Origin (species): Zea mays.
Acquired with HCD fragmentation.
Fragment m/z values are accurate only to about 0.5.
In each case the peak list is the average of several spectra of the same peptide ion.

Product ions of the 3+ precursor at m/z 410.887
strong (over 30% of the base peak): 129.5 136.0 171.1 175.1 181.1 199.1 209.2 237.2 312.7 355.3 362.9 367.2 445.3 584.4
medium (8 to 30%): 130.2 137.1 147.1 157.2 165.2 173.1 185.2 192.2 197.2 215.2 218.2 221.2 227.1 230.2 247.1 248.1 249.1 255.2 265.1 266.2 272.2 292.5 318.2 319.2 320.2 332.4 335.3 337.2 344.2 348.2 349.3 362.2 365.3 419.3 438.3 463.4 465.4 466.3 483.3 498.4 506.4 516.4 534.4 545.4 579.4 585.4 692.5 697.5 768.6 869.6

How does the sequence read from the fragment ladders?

Taking the precursor at m/z 410.887 with its charge of 3+, we get a neutral mass of 1229.639 Da.

y series, read from the C-terminus, starting from water plus a proton (19.018):
y1 147.1: +128.1 = K/Q
y2 218.2: +71.1 = A
y3 355.3: +137.1 = H
y4 483.3: +128.0 = K/Q
y5 584.4: +101.1 = T
y6 697.5: +113.1 = L/I
y7 768.6: +71.1 = A
y8 869.6: +101.0 = T
The whole peptide (MH+) lies 361.0 above the last y ion, matching a gap (residues unknown)

b-ion series, N-terminus onward, starting at 1.007 (a proton):
b2 199.1: +198.1 = possibly P + T, or V + V (order not shown)
b3 362.2: +163.1 = Y
b4 463.4: +101.2 = T
b5 534.4: +71.0 = A

Together the steps give [198.1 Da]YTALT(K/Q)HA(K/Q), with each open stretch written as its mass. Read L as L or I.

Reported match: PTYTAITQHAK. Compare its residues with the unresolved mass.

Gap 198.1 -> PT (198.100)
The peptide's calculated mass is 1229.640 Da.

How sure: confident
Annotation:
| m/z | ion |
|---|---|
| 130.2 | y1-NH3+ |
| 136.0 | imm. Y |
| 147.1 | y1+ |
| 171.1 | a2+ |
| 181.1 | b2-H2O+ |
| 199.1 | b2+ |
| 218.2 | y2+ |
| 349.3 | y6++ |
| 355.3 | y3+ |
| 362.2 | b3+ |
| 445.3 | b4-H2O+ |
| 463.4 | b4+ |
| 465.4 | y4-H2O+ |
| 466.3 | y4-NH3+ |
| 483.3 | y4+ |
| 498.4 | b9-H2O++ |
| 534.4 | b5+ |
| 584.4 | y5+ |
| 585.4 | y5+ isotope |
| 697.5 | y6+ |
| 768.6 | y7+ |
| 869.6 | y8+ |